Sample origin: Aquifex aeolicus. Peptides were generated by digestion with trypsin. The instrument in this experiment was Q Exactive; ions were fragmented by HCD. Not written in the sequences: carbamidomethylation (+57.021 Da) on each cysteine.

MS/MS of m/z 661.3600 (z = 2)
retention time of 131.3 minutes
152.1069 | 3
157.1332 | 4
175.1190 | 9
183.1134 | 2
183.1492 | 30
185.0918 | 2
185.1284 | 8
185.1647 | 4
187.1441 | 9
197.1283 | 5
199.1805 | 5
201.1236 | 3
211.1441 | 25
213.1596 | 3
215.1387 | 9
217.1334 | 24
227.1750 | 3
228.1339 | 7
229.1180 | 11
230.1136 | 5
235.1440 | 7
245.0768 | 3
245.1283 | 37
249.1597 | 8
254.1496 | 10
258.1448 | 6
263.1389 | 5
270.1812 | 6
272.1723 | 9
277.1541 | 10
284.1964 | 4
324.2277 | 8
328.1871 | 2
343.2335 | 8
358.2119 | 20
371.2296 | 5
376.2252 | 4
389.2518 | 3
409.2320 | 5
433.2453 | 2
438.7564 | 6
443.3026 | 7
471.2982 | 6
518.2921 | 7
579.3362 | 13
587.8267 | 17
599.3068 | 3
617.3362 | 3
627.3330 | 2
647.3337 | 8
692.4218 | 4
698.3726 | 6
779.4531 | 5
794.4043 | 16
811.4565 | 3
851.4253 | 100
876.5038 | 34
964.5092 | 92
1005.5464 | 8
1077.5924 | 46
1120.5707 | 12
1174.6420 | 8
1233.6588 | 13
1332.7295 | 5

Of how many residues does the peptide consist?
Its length is 11 residues.

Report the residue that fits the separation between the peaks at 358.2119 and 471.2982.
A gap of 113.0863 fits leucine or isoleucine (L/I), residue mass 113.0841.

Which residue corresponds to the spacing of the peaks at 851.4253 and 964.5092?
A difference of 113.0839 is observed; it matches leucine or isoleucine (L/I), residue mass 113.0841.

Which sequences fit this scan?
FPIIGFEETIR
P(correct): 99%

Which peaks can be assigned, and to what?
851.4253 = y7, 964.5092 = y8, 1077.5924 = y9, 245.1283 = b2, 183.1492 = int. PI-CO, 211.1441 = int. PI, 217.1334 = a2, 358.2119 = b3, 587.8267 = y10++, 794.4043 = y6, 187.1441 = int. TI-CO, 175.1190 = y1, 215.1387 = int. TI, 324.2277 = int. PII, 647.3337 = y5, 1174.6420 = y10, 518.2921 = y4, 443.3026 = a4, 471.2982 = b4, 197.1283 = int. TI-H2O, 199.1805 = int. II-CO, 284.1964 = int. IIG, 389.2518 = y3, 227.1750 = int. II